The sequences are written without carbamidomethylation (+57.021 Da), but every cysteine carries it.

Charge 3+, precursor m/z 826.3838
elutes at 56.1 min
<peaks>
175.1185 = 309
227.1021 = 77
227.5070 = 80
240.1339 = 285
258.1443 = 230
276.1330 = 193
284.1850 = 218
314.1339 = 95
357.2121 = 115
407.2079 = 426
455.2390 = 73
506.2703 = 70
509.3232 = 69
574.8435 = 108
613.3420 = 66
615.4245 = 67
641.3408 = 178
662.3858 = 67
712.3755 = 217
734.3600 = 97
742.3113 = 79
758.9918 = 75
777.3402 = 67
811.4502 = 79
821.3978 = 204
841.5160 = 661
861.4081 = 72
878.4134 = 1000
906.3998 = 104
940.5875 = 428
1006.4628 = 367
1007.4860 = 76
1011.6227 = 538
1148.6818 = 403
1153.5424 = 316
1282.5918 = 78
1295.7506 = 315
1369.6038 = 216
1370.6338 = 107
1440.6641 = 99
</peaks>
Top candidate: QSTPESFFLASEFQGSNNVTMR (confidence 0.99)
Modifications: none
Elemental formula: C107H161N29O37S
Theoretical neutral mass: 2476.1329 Da
Precursor mass error: -1.3 ppm
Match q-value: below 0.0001
From protein: Lipoprotein (MXAN_2423, Q1D9N0)
Protein's organism: Myxococcus xanthus
Observed mass: 2476.130 Da
Assigned peaks:
<peaks>
175.1185 = 309 = y1
227.1021 = 77 = internal-PE
227.5070 = 80 = none
240.1339 = 285 = none
258.1443 = 230 = none
276.1330 = 193 = internal-FQ
284.1850 = 218 = none
314.1339 = 95 = internal-PES
357.2121 = 115 = none
407.2079 = 426 = y3
455.2390 = 73 = none
506.2703 = 70 = y4
509.3232 = 69 = none
574.8435 = 108 = none
613.3420 = 66 = none
615.4245 = 67 = none
641.3408 = 178 = none
662.3858 = 67 = none
712.3755 = 217 = none
734.3600 = 97 = y6
742.3113 = 79 = none
758.9918 = 75 = none
777.3402 = 67 = b7
811.4502 = 79 = none
821.3978 = 204 = y7
841.5160 = 661 = none
861.4081 = 72 = none
878.4134 = 1000 = y8
906.3998 = 104 = b8-H2O
940.5875 = 428 = none
1006.4628 = 367 = y9
1007.4860 = 76 = none
1011.6227 = 538 = none
1148.6818 = 403 = none
1153.5424 = 316 = y10
1282.5918 = 78 = y11
1295.7506 = 315 = none
1369.6038 = 216 = y12
1370.6338 = 107 = none
1440.6641 = 99 = y13
</peaks>
Apparently also in the isolation window: ASVVFHAVPELLTLR, 2+, precursor 826.48. Ions: b3 258.1443, b4 357.2121, b6 641.3408, b7 712.3755, b8 811.4502, y7 841.5160, y8 940.5875, y9 1011.6227, y10 1148.6818, y11 1295.7506

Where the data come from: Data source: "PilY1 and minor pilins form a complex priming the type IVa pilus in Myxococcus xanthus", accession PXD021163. Species sampled: Myxococcus xanthus DK 1622. Recorded for this sample: strain: DK1622 derivative. The protease used was trypsin. The instrument in this experiment was Q Exactive.